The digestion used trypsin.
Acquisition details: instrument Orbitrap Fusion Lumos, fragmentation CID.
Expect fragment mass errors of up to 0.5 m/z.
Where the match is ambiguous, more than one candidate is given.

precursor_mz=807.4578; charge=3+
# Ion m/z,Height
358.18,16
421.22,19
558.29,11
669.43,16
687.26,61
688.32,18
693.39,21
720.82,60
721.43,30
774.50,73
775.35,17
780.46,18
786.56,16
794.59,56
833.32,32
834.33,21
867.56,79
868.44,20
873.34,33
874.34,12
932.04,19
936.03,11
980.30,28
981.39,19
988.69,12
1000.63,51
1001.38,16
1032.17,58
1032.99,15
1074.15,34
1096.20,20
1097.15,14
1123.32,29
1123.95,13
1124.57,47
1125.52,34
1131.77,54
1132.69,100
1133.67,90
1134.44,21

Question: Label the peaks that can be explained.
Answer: {"358.18": "b1", "421.22": "y3", "558.29": "b3", "669.43": "y8²⁺", "687.26": "b4", "688.32": "b4 isotope", "720.82": "b8²⁺", "774.50": "y10²⁺", "794.59": "b9²⁺", "833.32": "y6", "834.33": "y6 isotope", "867.56": "y11²⁺", "873.34": "b5", "874.34": "b5 isotope", "932.04": "y12²⁺", "936.03": "b11²⁺", "980.30": "y7", "981.39": "y7 isotope", "988.69": "y13²⁺", "1000.63": "b12²⁺", "1032.17": "y14²⁺", "1074.15": "b13²⁺", "1123.95": "b14²⁺"}

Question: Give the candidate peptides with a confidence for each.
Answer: [+229.1629]-QSIEWPLK[+229.1629]FPWEFVR (99%)

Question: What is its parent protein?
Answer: ATPase family gene 2 protein homolog B (AFG2B, Q9BVQ7), residues 478 to 492.

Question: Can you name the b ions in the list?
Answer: b1, b3, b4, b5, b8, b9, b11, b12, b13 and b14.